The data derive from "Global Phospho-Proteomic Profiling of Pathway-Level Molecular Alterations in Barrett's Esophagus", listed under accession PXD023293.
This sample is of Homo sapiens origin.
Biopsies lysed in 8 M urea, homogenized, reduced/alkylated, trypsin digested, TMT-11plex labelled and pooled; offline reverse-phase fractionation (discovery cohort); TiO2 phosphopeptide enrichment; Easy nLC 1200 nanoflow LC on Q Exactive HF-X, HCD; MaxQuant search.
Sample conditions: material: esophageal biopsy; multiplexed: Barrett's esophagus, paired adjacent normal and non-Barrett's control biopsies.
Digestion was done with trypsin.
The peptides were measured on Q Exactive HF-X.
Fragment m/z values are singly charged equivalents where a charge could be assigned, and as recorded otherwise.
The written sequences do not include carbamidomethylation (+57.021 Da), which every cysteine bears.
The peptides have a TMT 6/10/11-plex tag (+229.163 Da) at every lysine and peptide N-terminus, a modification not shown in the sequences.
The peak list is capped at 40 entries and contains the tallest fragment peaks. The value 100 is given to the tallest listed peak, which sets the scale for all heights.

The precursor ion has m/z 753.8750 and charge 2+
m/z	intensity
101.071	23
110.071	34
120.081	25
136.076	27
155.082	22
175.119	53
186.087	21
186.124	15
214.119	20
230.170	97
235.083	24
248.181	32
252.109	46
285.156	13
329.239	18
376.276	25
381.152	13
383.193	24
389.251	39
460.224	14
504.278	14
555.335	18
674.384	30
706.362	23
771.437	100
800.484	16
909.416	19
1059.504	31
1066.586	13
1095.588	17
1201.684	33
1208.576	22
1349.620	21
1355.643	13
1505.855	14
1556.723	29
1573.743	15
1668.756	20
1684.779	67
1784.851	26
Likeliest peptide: EDSYANYFIR
P(correct): 0.60
Matched peaks:
101.071	23	none
110.071	34	none
120.081	25	immonium F
136.076	27	immonium Y
155.082	22	none
175.119	53	y1+
186.087	21	none
186.124	15	none
214.119	20	none
230.170	97	cleaved tag
235.083	24	none
248.181	32	none
252.109	46	none
285.156	13	none
329.239	18	none
376.276	25	none
381.152	13	none
383.193	24	none
389.251	39	none
460.224	14	none
504.278	14	none
555.335	18	none
674.384	30	none
706.362	23	none
771.437	100	none
800.484	16	none
909.416	19	b6+
1059.504	31	none
1066.586	13	none
1095.588	17	none
1201.684	33	none
1208.576	22	none
1349.620	21	none
1355.643	13	none
1505.855	14	none
1556.723	29	none
1573.743	15	none
1668.756	20	none
1684.779	67	none
1784.851	26	none